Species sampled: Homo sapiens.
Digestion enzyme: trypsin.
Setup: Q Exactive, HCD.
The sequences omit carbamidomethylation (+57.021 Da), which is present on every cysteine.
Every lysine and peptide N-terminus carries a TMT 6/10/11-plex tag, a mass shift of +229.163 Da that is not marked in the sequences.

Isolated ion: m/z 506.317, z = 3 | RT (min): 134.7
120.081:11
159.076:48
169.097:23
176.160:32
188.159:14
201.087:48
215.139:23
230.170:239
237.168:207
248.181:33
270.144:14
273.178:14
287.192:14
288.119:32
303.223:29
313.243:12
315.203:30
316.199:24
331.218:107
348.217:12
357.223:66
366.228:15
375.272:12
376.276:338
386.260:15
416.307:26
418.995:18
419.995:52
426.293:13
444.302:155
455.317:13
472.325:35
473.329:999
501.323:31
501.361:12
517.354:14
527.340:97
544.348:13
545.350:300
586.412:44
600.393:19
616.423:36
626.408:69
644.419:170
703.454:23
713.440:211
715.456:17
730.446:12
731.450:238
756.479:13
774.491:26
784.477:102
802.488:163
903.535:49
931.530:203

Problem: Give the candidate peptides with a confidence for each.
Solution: TITVSAELPK, 99%

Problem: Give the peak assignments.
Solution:
159.076 → SA internal
201.087 → AE internal
215.139 → IT internal
230.170 → tag ion
237.168 → y2++
288.119 → SAE internal
303.223 → a1
331.218 → b1
376.276 → y1
416.307 → a2
426.293 → b2-H2O
444.302 → b2
455.317 → y2-H2O
473.329 → y2
517.354 → a3
527.340 → b3-H2O
545.350 → b3
586.412 → y3
616.423 → a4
626.408 → b4-H2O
644.419 → b4
703.454 → a5
713.440 → b5-H2O
715.456 → y4
731.450 → b5
774.491 → a6
784.477 → b6-H2O
802.488 → b6
903.535 → a7
931.530 → b7

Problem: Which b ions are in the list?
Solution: b1, b2, b3, b4, b5, b6 and b7.